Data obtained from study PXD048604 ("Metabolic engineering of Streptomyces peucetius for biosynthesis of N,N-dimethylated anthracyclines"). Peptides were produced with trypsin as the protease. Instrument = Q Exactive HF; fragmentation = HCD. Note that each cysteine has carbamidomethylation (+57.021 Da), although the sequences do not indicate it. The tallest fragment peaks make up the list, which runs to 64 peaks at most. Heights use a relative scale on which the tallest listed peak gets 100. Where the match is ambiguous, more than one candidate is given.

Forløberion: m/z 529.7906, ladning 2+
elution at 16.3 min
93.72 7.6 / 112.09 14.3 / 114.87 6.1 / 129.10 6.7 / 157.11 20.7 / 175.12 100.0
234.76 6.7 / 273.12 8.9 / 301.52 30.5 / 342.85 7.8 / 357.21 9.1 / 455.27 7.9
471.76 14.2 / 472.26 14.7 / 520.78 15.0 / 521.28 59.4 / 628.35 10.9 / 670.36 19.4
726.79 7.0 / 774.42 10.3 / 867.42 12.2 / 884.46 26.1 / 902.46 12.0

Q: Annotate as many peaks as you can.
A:
112.09: imm. R-NH3
157.11: y1-H2O
175.12: y1
273.12: y2-NH3
455.27: b4
520.78: precursor-H2O²⁺
521.28: precursor-NH3²⁺
670.36: b6
774.42: y7
867.42: b8-NH3
884.46: b8
902.46: y8

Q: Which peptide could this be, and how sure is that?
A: RQAVTNVDR (prob. 99%)

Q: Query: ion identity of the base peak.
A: What appears at m/z 175.12 is y1, namely the last residue (R), charge 1+.